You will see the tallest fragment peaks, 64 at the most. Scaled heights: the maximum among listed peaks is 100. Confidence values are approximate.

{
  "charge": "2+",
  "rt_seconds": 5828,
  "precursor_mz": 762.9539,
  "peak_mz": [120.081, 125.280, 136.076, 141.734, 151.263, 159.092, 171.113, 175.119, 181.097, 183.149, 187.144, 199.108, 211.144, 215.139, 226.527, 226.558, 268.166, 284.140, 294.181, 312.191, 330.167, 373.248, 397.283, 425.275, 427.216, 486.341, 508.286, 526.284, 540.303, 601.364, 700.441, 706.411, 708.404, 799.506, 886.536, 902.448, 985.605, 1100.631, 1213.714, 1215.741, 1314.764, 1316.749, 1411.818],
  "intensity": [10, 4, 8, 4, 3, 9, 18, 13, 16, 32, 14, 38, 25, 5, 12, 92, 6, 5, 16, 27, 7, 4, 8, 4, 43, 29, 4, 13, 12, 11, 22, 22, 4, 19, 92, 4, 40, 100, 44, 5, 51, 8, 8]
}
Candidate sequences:
1. IPTIDVSVVDLVVR (0.99)
Calculated monoisotopic mass: 1523.8923 Da; Mass error: +0.6 ppm; Backbone bonds with an ion: 11 of 13; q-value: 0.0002; Observed mass: 1523.893 Da
Annotated peaks:
mz,ion
175.12,y(1)+
486.34,y(4)+
601.36,y(5)+
700.44,y(6)+
799.51,y(7)+
886.54,y(8)+
985.61,y(9)+
1100.63,y(10)+
1213.71,y(11)+
1314.76,y(12)+
1411.82,y(13)+
706.41,y(13)++
211.14,b(2)+
312.19,b(3)+
425.28,b(4)+
540.30,b(5)+
294.18,b(3)-H2O+
183.15,a(2)+
397.28,a(4)+
171.11,internal PT-CO
181.10,internal PT-H2O
187.14,internal TI-CO
199.11,internal PT
215.14,internal TI
330.17,internal TID
427.22,internal PTID
526.28,internal PTIDV

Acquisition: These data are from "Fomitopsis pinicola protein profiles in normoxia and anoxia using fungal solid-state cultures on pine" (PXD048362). The sample under study is from Fomitopsis pinicola. The protease used was trypsin. The instrument in this experiment was Orbitrap Exploris 480.